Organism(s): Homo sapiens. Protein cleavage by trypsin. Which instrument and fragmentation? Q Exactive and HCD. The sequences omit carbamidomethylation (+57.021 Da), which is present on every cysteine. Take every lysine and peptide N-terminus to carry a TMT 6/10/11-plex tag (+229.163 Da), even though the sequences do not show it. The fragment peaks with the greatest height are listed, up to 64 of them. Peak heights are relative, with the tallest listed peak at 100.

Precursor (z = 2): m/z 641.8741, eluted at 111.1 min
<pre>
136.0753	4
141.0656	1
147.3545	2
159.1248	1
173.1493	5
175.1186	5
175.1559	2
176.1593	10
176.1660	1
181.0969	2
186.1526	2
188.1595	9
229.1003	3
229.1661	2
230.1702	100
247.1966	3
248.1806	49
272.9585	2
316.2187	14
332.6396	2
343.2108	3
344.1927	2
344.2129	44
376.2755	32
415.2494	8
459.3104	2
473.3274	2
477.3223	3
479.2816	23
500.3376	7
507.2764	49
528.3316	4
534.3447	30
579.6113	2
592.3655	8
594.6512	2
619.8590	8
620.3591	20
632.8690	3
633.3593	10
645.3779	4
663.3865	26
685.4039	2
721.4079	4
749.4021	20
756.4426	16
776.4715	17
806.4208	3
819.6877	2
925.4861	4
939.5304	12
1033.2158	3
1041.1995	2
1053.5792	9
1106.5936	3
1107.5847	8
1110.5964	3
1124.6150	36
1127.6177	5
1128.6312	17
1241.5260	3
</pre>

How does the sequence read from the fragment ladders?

The neutral mass is 1281.734 Da for the 2+ precursor at m/z 641.8741.

Stepping through the y ions from the C-terminus, beginning from water plus a proton (19.018):
y1 376.2755: +357.2577 = K(+229.16)
y2 477.3223: +101.0468 = T
y3 534.3447: +57.0224 = G
y4 663.3865: +129.0418 = E
y5 776.4715: +113.0850 = L/I
y6 939.5304: +163.0589 = Y
End of the y ladder to MH+: 343.21 = N with the terminal +229.16

b-ion ladder, read starting at the N-terminus, from a single proton (1.007):
b1 344.2129: +343.2056 = N with the terminal +229.16
b2 507.2764: +163.0635 = Y
b3 620.3591: +113.0827 = L/I
b4 749.4021: +129.0430 = E
b5 806.4208: +57.0187 = G
Last b ion to whole peptide (MH+, less water): 458.31 = possibly K(+229.16) + T (order not shown)

So the match is NYIEGTK, and its mass works out to 1281.733 Da. These steps cannot tell L from I.

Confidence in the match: 99%
Annotated peaks:
230.1702: cleaved tag
507.2764: b2
344.2129: b1
376.2755: y1
534.3447: y3
663.3865: y4
479.2816: a2
749.4021: b4
620.3591: b3
776.4715: y5
316.2187: a1
939.5304: y6
633.3593: parent-NH3++
592.3655: a3
136.0753: imm. Y
645.3779: y4-H2O
721.4079: a4
477.3223: y2
806.4208: b5
632.8690: parent-H2O++
459.3104: y2-H2O